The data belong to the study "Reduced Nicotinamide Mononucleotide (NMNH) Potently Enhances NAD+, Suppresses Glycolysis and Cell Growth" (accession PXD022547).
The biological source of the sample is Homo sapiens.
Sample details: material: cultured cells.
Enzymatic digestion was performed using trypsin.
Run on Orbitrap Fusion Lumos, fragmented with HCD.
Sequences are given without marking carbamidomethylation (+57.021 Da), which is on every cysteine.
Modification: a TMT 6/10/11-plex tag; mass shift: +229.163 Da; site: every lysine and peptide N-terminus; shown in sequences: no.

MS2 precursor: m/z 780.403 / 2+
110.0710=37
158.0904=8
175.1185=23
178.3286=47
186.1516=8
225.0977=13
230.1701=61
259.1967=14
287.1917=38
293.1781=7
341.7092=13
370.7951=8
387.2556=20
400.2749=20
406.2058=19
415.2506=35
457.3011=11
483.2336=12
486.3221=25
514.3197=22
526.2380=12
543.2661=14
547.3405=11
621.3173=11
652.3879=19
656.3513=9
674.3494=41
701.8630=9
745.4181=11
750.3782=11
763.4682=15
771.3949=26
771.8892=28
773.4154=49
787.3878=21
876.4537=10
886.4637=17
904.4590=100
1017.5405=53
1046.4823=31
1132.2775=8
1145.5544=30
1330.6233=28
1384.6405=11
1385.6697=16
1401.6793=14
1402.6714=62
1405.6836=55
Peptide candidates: {"GQVCVMIHSGSR": "confident, 99%"}
Calculated monoisotopic mass: 1558.7911 Da
Protein: RNA-splicing ligase RtcB homolog (RTCB, Q9Y3I0)
Residues: 252-263
Observed mass: 1558.791 Da
Matched peaks: {"175.1185": "y1 +R", "406.2058": "y4 +SGS", "543.2661": "y5 +H", "656.3513": "y6 +I", "787.3878": "y7 +M", "886.4637": "y8 +V", "1046.4823": "y9 +C", "1145.5544": "y10 +V", "287.1917": "b1 +G", "415.2506": "b2 +Q", "514.3197": "b3 +V", "674.3494": "b4 +C", "773.4154": "b5 +V", "904.4590": "b6 +M", "1017.5405": "b7 +I", "621.3173": "b9++ +HS", "1385.6697": "b11 +GS", "158.0904": "y1-NH3", "526.2380": "y5-NH3", "259.1967": "a1", "387.2556": "a2", "486.3221": "a3", "745.4181": "a5", "771.3949": "precursor-H2O++", "771.8892": "precursor-NH3++", "225.0977": "internal-HS", "110.0710": "immonium H", "230.1701": "whole tag"}